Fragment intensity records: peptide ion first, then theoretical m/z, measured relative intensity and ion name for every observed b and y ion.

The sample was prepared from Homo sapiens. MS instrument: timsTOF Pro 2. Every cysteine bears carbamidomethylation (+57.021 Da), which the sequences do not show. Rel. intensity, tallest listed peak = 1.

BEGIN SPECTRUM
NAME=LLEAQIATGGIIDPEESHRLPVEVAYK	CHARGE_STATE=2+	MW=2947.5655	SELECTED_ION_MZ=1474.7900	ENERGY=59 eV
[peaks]
427.255 1.000 [b4]
668.398 0.919 [b6]
805.445 0.855 [y7]
1295.721 0.661 [b13]
1298.722 0.597 [y11]
739.435 0.145 [b7]
END SPECTRUM

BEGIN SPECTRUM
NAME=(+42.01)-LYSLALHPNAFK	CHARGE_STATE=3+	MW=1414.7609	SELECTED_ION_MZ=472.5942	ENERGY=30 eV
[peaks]
576.314 1.000 [y5]
449.251 0.979 [y8 2+]
357.190 0.950 [y6 2+]
826.457 0.664 [y7]
897.494 0.546 [y8]
294.181 0.538 [y2]
630.840 0.475 [y11 2+]
549.309 0.471 [y10 2+]
505.793 0.416 [y9 2+]
713.373 0.416 [y6]
413.732 0.374 [y7 2+]
1010.578 0.311 [y9]
1097.610 0.298 [y10]
365.218 0.286 [y3]
590.318 0.244 [b5]
479.261 0.214 [y4]
1122.594 0.038 [b10]
END SPECTRUM

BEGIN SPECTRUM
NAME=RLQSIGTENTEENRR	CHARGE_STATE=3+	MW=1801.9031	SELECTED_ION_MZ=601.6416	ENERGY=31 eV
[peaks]
459.723 1.000 [y7 2+]
485.283 0.905 [b4]
885.479 0.563 [b8]
655.389 0.532 [b6]
823.908 0.484 [y14 2+]
999.522 0.349 [b9]
756.436 0.278 [b7]
1472.698 0.167 [b13]
END SPECTRUM